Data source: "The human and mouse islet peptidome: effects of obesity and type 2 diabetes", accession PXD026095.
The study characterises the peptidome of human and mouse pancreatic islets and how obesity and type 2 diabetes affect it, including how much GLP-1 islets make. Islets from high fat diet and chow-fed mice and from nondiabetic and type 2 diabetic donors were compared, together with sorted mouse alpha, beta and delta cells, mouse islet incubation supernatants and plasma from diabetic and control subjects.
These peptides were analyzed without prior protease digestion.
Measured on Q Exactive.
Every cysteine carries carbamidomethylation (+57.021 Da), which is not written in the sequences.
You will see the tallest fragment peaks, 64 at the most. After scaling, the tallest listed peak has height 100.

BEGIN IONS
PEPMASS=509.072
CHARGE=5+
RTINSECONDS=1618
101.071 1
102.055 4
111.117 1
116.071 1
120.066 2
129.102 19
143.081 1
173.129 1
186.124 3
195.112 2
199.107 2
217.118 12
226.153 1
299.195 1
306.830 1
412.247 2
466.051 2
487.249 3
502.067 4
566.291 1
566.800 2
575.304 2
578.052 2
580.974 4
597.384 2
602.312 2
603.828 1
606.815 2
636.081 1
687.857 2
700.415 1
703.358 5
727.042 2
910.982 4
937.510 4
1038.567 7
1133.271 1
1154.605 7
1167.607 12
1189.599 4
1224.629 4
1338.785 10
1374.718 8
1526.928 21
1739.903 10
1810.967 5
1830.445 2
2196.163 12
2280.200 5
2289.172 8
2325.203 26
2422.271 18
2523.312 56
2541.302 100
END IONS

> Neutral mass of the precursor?
The m/z less the proton mass (1.00728), all multiplied by 5, is 2540.324 Da.

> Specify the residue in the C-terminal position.
Threonine, symbol T.

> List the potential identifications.
PKRKSPENTEGKDGSKVTKQEPT (confidence 0.99)

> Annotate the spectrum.
imm. Q	101.071
y1-18	102.055
y1	120.066
y2-18	199.107
y2	217.118
b2	226.153
b5^2	299.195
b7^2	412.247
int TKQE	487.249
b10-18^2	575.304
b5	597.384
y5	602.312
precursor^4	636.081
y13^2	687.857
y6	703.358
b17-18^2	910.982
b8	937.510
b9	1038.567
b21-17^2	1154.605
b10	1167.607
y11	1189.599
b11	1224.629
y13	1374.718
b16	1739.903
b20	2196.163
b21	2325.203
b22	2422.271

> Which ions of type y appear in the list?
y1, y2, y5, y6, y11 and y13.

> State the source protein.
High mobility group nucleosome-binding domain-containing protein 3 (HMGN3, Q15651, Homo sapiens), residues 2 to 24.

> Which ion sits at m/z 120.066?
That peak, m/z 120.066, is y1: the last residue (T), charge 1+.

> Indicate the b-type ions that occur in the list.
b2, b5, b7, b8, b9, b10, b11, b16, b20, b21 and b22.